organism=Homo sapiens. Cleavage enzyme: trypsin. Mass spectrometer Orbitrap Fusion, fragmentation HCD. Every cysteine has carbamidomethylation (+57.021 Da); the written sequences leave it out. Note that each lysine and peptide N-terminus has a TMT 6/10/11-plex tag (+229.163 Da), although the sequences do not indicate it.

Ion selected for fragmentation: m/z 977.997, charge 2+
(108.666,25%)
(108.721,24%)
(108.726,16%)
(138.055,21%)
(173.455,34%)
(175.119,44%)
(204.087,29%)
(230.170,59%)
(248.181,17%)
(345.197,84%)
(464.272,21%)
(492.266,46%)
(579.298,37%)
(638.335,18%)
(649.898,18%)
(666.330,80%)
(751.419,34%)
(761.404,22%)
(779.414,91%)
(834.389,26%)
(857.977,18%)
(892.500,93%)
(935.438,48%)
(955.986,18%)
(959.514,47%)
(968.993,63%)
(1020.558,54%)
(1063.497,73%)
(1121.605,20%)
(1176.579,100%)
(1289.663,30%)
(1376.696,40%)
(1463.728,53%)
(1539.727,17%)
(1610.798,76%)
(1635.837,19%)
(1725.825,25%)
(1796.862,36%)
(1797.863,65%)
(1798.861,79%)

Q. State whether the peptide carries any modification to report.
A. No, nothing to report.

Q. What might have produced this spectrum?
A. DFSSIIQTCSGNIQR
Probability: 99%
Competing matches: none in contention

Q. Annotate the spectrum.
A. 175.119 y1 +R, 834.389 y7, 935.438 y8 +T, 1063.497 y9 +Q, 1176.579 y10 +I, 1289.663 y11 +I, 1376.696 y12 +S, 1463.728 y13 +S, 1610.798 y14 +F, 345.197 b1 +D, 492.266 b2 +F, 579.298 b3 +S, 666.330 b4 +S, 779.414 b5 +I, 892.500 b6 +I, 1020.558 b7 +Q, 1121.605 b8 +T, 1539.727 b12, 761.404 b5-18, 464.272 a2, 638.335 a4, 751.419 a5, 968.993 parent-18^2, 230.170 tag ion

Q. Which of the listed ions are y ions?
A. y1, y7, y8, y9, y10, y11, y12, y13 and y14.

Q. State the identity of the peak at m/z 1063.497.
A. The ion at m/z 1063.497 is y9, corresponding to the last 9 residues (QTCSGNIQR), charge 1+.